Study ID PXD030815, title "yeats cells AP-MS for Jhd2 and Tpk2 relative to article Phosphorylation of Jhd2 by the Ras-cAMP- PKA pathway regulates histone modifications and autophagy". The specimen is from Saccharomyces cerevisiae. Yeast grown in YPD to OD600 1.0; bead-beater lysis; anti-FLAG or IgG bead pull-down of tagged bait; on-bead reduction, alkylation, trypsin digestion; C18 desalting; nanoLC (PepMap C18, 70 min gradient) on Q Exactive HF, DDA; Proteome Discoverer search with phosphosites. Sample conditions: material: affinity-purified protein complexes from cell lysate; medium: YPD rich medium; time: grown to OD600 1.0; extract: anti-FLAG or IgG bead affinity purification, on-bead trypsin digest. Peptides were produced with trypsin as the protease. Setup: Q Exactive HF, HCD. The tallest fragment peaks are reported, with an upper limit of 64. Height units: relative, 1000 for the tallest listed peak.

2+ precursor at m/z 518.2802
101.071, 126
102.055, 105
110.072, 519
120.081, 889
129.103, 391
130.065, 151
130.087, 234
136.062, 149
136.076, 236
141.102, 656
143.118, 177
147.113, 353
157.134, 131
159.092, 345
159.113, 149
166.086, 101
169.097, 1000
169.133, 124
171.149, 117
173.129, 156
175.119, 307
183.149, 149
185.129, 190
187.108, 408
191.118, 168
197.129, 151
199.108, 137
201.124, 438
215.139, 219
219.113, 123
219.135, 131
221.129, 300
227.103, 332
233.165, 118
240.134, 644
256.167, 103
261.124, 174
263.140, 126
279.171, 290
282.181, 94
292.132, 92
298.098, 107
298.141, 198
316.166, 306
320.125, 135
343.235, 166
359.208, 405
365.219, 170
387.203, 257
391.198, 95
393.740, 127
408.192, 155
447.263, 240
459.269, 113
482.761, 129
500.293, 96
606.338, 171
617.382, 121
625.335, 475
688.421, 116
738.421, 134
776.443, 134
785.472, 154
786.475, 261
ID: APEIPYFAK
Posterior probability: 99%
Alternative assignments: none close
Mods: none; Elemental formula: C51H74N10O13; Monoisotopic mass: 1034.5437 Da; Intensity explained: 37%; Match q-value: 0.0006; Protein: Phosphoglucomutase 1 (PGM1, P33401); Residues: 320-328; Organism: Saccharomyces cerevisiae; Residues whose order the peaks leave open: P5-Y6, F7-A8
Peak assignments:
* 169.097 = b2
* 120.081 = Imm-F
* 141.102 = a2
* 625.335 = y5
* 201.124 = y2-17
* 129.103 = y1-18
* 147.113 = y1
* 136.076 = Imm-Y
* 130.087 = y1-17
* 298.141 = b3
* 365.219 = y3
* 408.192 = int PYF
* 738.421 = y6
* 482.761 = y8(2+)
* 102.055 = Imm-E